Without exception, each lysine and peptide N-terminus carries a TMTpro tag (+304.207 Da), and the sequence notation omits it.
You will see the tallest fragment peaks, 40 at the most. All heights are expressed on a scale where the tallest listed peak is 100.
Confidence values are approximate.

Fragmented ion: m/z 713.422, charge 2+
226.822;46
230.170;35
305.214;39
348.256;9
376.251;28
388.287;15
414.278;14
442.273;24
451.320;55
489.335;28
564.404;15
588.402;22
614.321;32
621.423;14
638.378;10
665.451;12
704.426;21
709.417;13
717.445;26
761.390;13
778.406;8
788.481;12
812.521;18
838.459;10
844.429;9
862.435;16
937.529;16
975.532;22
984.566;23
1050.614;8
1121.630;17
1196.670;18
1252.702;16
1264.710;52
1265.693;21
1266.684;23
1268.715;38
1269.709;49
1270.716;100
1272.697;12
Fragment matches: 451.320 [y1] | 564.404 [y2] | 665.451 [y3] | 812.521 [y4] | 984.566 [y6] | 442.273 [b1] | 614.321 [b3] | 761.390 [b4] | 862.435 [b5] | 844.429 [b5-H2O] | 414.278 [a1] | 305.214 [whole tag]
Likeliest peptide: HGDFTIK
Conf.: almost certain
Alternatives: nothing close
PTMs: only the fixed ones
Molecular formula: C53[13C]14H106N12[15N]4O17
Share of listed intensity explained: 28%
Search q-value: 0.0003

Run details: Peptides were generated by digestion with trypsin. Measurements were performed with Orbitrap Fusion Lumos as the instrument.